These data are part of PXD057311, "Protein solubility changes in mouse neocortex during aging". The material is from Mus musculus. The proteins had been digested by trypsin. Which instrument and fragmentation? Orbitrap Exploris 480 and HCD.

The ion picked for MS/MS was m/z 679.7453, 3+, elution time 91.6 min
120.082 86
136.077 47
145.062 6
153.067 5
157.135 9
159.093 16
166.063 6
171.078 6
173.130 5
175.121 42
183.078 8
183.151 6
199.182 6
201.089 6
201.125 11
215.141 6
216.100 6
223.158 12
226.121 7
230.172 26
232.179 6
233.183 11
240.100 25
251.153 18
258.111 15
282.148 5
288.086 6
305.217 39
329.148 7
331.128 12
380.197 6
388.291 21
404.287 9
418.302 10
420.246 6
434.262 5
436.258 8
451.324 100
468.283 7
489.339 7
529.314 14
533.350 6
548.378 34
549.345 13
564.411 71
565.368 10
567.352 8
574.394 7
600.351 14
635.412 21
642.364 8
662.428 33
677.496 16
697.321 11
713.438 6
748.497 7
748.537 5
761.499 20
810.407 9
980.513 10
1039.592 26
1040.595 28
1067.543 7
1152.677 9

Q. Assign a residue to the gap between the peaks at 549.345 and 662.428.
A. Here the gap is 113.083, a match for leucine or isoleucine (L/I) with its residue mass of 113.084.

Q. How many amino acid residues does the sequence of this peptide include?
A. The peptide has 12 residues.

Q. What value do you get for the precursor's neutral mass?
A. With 1.00728 as the proton mass, (m/z − 1.00728) × 3 = 2036.214 Da.

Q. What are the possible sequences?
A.
#1 [+304.2071]-MLLVYDLHLSPK[+304.2071] (0.99)

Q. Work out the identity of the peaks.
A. Y immonium = 136.077, whole tag = 305.217, b1 = 436.258, y1 = 451.324, y2 = 548.378, b2 = 549.345, y3 = 635.412, b3 = 662.428, y4 = 748.497, b4 = 761.499, b6 = 1039.592, b6 isotope = 1040.595, b7 = 1152.677

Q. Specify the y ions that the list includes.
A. y1, y2, y3 and y4.

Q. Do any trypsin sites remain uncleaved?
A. None were missed.

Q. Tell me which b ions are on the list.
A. b1, b2, b3, b4, b6 and b7.

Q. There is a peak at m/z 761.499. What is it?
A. Ion b4 is the peak at m/z 761.499: the first 4 residues (MLLV), charge 1+.